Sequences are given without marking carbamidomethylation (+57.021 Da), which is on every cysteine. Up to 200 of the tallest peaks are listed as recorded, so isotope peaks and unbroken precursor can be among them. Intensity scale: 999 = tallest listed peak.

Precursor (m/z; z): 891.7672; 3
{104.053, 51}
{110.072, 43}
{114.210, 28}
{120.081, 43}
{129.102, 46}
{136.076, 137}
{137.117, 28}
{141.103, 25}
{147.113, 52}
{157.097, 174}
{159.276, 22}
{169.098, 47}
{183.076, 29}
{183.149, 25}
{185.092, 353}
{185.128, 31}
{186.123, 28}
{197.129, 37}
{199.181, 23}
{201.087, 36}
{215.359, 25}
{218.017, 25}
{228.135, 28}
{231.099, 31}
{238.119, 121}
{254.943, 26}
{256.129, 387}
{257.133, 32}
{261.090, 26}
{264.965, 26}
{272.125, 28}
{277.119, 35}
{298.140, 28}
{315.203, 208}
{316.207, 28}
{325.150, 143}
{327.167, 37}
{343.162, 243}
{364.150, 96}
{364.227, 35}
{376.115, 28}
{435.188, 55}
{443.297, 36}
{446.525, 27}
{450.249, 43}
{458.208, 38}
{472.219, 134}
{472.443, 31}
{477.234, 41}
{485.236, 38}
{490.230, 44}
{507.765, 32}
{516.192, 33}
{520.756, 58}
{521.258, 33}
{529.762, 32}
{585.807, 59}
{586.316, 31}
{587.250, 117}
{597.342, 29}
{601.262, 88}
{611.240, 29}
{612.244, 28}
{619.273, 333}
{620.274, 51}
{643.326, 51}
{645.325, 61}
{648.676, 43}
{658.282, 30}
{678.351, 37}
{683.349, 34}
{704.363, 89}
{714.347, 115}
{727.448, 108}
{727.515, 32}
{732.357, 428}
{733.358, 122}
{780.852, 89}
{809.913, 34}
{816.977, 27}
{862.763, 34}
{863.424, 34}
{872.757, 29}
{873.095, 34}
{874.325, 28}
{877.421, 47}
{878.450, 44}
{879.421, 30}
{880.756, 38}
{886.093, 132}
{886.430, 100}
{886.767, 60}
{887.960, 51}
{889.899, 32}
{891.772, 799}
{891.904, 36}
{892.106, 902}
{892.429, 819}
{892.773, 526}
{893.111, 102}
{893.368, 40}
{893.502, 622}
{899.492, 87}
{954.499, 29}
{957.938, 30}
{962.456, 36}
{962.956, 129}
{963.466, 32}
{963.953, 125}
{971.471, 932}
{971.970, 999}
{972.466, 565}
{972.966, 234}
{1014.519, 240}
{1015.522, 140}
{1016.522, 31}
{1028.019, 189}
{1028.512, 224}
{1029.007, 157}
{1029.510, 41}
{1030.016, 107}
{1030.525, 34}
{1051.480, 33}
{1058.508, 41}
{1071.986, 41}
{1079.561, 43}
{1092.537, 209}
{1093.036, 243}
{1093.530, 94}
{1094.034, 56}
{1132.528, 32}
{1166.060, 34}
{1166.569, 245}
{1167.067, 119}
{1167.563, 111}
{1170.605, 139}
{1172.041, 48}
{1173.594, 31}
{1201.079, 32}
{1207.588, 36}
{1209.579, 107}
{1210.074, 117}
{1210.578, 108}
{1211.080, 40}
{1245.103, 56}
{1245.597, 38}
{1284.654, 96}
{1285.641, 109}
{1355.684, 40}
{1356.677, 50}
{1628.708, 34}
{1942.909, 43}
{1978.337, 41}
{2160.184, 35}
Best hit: SPASFEIPASAMEANGVDGDGLNKPAK
How sure: 99%
Modified residues: none
Precursor mass error: +1.7 ppm
Cleavages seen: 16 of 26
From protein: Transforming acidic coiled-coil-containing protein 2 (TACC2, O95359)
Taxon: Homo sapiens
Measured neutral mass: 2672.280 Da
Labelled peaks: y20²⁺+i = 971.970, y20²⁺ = 971.471, p³⁺+i = 892.106, p³⁺ = 891.772, y20²⁺+2i = 972.466, b7 = 732.357, b3 = 256.129, b2 = 185.092, b6 = 619.273, b4 = 343.162, y22²⁺+i = 1093.036, y10 = 1014.519, y20²⁺+3i = 972.966, y21²⁺+i = 1028.512, y22²⁺ = 1092.537, y3 = 315.203, y21²⁺ = 1028.019, a2 = 157.097, y21²⁺+2i = 1029.007, b4-H2O = 325.150, y10+i = 1015.522, y12 = 1170.605, b5-H2O = 472.219, p-NH3³⁺ = 886.093, y20-NH3²⁺ = 962.956, b7+i = 733.358, b3-H2O = 238.119, y24²⁺+i = 1210.074, PASAME internal = 587.250, b7-H2O = 714.347, y24²⁺+2i = 1210.578, y7 = 727.448, y24²⁺ = 1209.579, p-NH3³⁺+i = 886.430, SFE internal = 364.150, y13 = 1284.654, y22²⁺+2i = 1093.530, a7 = 704.363, b6-H2O = 601.262, y9 = 899.492, PASFEI internal = 645.325, p-NH3³⁺+2i = 886.767, y12²⁺ = 585.807, y22²⁺+3i = 1094.034, y25²⁺ = 1245.103, ASFE internal = 435.188, y1 = 147.113, b6+i = 620.274, immonium M = 104.053, y14+i = 1356.677, PA internal = 169.098, y1-H2O = 129.102, b5 = 490.230, y9²⁺ = 450.249, immonium F = 120.081, SFEI internal = 477.234, y21²⁺+3i = 1029.510, b11 = 1058.508, y24²⁺+3i = 1211.080, y14 = 1355.684, y25²⁺+i = 1245.597, PASAM internal = 458.208, y14²⁺ = 678.351, PASA internal = 327.167, y20-H2O²⁺ = 962.456, y4 = 443.297, EA internal = 201.087, FE internal = 277.119, y7²⁺ = 364.227, y23²⁺ = 1166.060, a11 = 1030.525, y20-NH3²⁺+i = 963.466, y10²⁺ = 507.765, y24-NH3²⁺ = 1201.079, b3+i = 257.133, y10+2i = 1016.522, EA-H2O internal = 183.076, GVD internal = 272.125, y3+i = 316.207, a3 = 228.135, ME internal = 261.090, PA-CO internal = 141.103

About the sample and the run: Sample source (organism): Homo sapiens. Recorded for this sample: material: cells; strain: 143B.TK- and its rho0 derivative (mixed); method: SILAC labelling, Q Exactive; silac mix: rho0 cells versus parental 143B.TK- cells. For digestion, trypsin was used. Ion dissociation was performed by HCD.